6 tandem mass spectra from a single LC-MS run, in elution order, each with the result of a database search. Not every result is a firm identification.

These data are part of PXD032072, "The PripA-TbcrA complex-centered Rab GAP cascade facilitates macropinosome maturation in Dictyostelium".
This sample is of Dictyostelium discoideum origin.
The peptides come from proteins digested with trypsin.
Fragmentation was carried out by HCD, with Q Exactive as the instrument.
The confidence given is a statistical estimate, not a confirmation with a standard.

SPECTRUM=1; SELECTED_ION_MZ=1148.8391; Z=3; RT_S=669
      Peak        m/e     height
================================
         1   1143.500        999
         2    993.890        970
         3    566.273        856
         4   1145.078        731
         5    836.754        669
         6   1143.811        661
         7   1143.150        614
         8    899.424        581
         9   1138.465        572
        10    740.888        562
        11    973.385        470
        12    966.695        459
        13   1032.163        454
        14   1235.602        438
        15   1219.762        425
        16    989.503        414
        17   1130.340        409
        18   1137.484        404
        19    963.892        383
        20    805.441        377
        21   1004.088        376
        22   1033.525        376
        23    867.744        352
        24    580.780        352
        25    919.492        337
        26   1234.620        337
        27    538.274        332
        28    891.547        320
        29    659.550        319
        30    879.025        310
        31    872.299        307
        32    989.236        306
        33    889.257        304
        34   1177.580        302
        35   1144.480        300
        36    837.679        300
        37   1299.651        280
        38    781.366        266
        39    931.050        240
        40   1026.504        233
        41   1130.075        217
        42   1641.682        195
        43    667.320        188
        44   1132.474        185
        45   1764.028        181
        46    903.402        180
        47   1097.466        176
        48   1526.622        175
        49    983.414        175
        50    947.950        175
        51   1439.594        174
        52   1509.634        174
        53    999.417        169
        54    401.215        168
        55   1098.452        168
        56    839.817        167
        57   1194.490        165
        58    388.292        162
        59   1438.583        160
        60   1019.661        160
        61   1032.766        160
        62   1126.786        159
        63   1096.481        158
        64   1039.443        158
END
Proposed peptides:
* GGGSGIHTNSN[+0.9840]NNNNSNNNNNNSNNNSNTDKIK	50%
* GGGSGIHTNSNN[+0.9840]NNNSNNNNNNSNNNSNTDKIK	15%
* GGGSGIHTNSNNN[+0.9840]NNSNNNNNNSNNNSNTDKIK	5%
* GGGSGIHTNSNNNNN[+0.9840]SNNNNNNSNNNSNTDKIK	5%
Observed mass: 3443.495 Da
Annotated peaks for the first candidate: 388.292 [y3], 538.274 [a7], 566.273 [b7], 667.320 [b8], 781.366 [b9], 805.441 [y7], 919.492 [y8], 983.414 [b11], 1033.525 [y9], 1097.466 [b12], 1143.150 [precursor-NH3³⁺], 1194.490 [b13-NH3], 1234.620 [y11], 1439.594 [b15], 1526.622 [b16]

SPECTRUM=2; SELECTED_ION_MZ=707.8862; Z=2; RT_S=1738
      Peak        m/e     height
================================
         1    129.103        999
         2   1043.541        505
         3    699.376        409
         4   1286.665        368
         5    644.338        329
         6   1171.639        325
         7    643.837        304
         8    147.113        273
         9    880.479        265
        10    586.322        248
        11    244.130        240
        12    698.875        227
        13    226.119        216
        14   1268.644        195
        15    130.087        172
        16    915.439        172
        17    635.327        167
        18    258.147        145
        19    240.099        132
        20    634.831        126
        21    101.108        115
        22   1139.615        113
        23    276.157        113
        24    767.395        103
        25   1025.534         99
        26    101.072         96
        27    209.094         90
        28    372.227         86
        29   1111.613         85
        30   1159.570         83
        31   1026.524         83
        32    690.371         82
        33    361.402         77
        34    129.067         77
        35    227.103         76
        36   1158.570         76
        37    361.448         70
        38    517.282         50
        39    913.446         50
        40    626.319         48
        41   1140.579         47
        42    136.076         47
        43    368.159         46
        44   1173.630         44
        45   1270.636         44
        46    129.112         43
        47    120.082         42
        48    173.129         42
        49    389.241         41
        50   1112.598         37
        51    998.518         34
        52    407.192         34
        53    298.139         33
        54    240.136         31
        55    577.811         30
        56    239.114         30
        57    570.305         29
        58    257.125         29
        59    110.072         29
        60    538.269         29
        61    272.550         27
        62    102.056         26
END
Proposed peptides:
* KDKYINELLEK + a sodium ion in place of a proton (+21.982 Da) (site open)	90%
Protein's organism: Dictyostelium discoideum; Observed mass: 1413.758 Da
Annotated peaks: 101.108 [a1], 102.056 [imm. E], 129.103 [y1-H2O], 130.087 [y1-NH3], 136.076 [imm. Y], 147.113 [y1], 226.119 [b2-H2O], 227.103 [b2-NH3], 244.130 [b2], 258.147 [y2-H2O], 276.157 [y2], 372.227 [b3], 389.241 [y3], 407.192 [int DKY], 517.282 [b4-H2O], 570.305 [b9²⁺], 577.811 [y9-NH3²⁺], 586.322 [y9²⁺], 626.319 [b10-NH3²⁺], 634.831 [b10²⁺], 635.327 [b10²⁺+i], 643.837 [y10²⁺], 644.338 [y10²⁺+i], 698.875 [precursor-H2O²⁺], 699.376 [precursor-NH3²⁺], 767.395 [y6], 880.479 [y7], 913.446 [b7], 1025.534 [y8-H2O], 1026.524 [b8], 1043.541 [y8], 1111.613 [a9], 1139.615 [b9], 1171.639 [y9], 1268.644 [b10], 1286.665 [y10]

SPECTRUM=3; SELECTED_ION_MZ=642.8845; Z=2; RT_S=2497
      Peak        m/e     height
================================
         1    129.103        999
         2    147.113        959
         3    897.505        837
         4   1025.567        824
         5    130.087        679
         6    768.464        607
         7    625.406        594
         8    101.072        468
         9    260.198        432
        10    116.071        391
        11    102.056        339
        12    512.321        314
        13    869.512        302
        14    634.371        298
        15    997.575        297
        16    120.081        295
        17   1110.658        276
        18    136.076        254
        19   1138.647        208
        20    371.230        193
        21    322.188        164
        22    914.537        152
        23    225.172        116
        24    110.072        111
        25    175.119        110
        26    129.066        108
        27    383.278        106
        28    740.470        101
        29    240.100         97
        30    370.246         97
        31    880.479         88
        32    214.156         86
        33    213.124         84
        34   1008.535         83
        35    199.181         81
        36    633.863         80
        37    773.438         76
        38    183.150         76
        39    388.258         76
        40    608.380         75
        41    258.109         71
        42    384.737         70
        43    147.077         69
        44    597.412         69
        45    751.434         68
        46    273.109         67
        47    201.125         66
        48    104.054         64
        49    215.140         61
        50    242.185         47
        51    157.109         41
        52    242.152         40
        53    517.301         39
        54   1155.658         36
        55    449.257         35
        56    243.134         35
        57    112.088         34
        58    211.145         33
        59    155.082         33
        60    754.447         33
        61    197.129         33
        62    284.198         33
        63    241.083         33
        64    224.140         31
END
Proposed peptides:
* RILELE[+14.0157]EQLK	90%
Explained intensity: 80%; Protein's organism: Dictyostelium discoideum; Observed mass: 1283.754 Da
Annotated peaks: 101.072 [imm. Q], 102.056 [imm. E], 112.088 [imm. R-NH3], 129.103 [y1-H2O], 130.087 [y1-NH3], 147.113 [y1], 214.156 [int QL-CO], 215.140 [int LE-CO], 240.100 [int EQ-H2O], 242.152 [int QL], 242.185 [y2-H2O], 243.134 [int LE], 258.109 [int EQ], 260.198 [y2], 273.109 [int E[+14.0157]E], 370.246 [y3-H2O], 371.230 [y3-NH3], 383.278 [b3], 384.737 [b6²⁺], 388.258 [y3], 449.257 [b7²⁺], 512.321 [b4], 517.301 [y4], 597.412 [a5], 608.380 [b5-NH3], 625.406 [b5], 634.371 [precursor-NH3²⁺], 740.470 [a6], 751.434 [b6-NH3], 768.464 [b6], 773.438 [y6], 869.512 [a7], 880.479 [b7-NH3], 897.505 [b7], 997.575 [a8], 1008.535 [b8-NH3], 1025.567 [b8], 1110.658 [a9], 1138.647 [b9]

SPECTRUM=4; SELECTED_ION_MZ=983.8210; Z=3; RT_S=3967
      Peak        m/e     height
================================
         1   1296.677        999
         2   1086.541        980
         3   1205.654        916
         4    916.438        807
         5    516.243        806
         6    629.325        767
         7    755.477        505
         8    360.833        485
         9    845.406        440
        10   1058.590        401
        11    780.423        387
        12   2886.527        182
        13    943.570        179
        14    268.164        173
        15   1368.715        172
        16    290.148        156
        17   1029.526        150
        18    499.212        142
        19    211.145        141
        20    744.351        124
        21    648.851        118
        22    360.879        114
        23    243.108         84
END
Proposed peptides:
* LSSEFNNENVLYNQPLGIATDIPEDR picked at isotope +1	75%
Observed mass: 2948.441 Da (M+1 peak)
Annotated peaks: 211.145 [int PL], 243.108 [int NQ], 268.164 [int PLG], 290.148 [y2], 499.212 [y4-NH3], 516.243 [y4], 629.325 [y5], 648.851 [y12²⁺], 744.351 [y6], 845.406 [y7], 916.438 [y8], 1029.526 [y9], 1086.541 [y10], 1296.677 [y12]

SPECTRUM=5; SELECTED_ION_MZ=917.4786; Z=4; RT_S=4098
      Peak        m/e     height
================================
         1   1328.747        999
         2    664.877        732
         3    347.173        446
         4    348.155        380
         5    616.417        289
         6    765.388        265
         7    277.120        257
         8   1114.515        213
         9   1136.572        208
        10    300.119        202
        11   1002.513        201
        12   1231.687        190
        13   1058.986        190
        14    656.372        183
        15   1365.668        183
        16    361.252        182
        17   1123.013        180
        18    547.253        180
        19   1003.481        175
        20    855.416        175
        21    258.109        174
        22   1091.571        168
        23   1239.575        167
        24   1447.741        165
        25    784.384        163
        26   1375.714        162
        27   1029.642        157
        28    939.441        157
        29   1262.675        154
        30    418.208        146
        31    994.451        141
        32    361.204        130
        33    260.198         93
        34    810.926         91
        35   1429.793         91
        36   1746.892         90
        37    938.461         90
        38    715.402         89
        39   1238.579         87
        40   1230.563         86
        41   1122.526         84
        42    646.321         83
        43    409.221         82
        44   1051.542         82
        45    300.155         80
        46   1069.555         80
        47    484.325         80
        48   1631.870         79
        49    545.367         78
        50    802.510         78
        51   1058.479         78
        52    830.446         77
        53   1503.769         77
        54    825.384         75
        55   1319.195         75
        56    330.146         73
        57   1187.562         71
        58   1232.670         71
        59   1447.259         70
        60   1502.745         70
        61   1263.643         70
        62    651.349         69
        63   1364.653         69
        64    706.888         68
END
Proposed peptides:
* AQFAEVQEQLNQVHSLVDSNTPSDLNK[+58.0055]AATILK	40%
Observed mass: 3665.885 Da
Annotated peaks: 258.109 [int QE], 260.198 [y2], 300.119 [int PSD], 300.155 [int AEV], 330.146 [b3-NH3], 347.173 [b3], 348.155 [int FAE], 418.208 [b4], 545.367 [y5], 547.253 [b5], 646.321 [b6], 664.877 [y12²⁺], 706.888 [y13-NH3²⁺], 715.402 [y13²⁺], 802.510 [y7], 855.416 [b15²⁺], 1029.642 [y9], 1091.571 [y20²⁺], 1136.572 [b31³⁺], 1231.687 [y11], 1328.747 [y12], 1429.793 [y13], 1447.259 [y26²⁺]

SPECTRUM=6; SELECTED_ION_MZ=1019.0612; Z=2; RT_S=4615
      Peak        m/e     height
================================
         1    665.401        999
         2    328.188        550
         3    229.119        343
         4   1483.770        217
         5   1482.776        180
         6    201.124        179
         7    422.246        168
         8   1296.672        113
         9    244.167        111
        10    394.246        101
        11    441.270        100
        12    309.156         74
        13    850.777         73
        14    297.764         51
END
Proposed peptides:
* DLVLLGEGFEANLPPNLPK picked at isotope +1	80%
* DLVLLGEGFEAN[+0.9840]LPPNLPK	10%
Either deamidation, or the instrument picked a heavier isotope.
Protein's organism: Dictyostelium discoideum; Observed mass: 2036.108 Da (M+1 peak)
Annotated peaks for the first candidate: 201.124 [a2], 229.119 [b2], 244.167 [y2], 309.156 [int PPN], 328.188 [b3], 441.270 [b4], 665.401 [y6], 1482.776 [y14], 1483.770 [y14+i]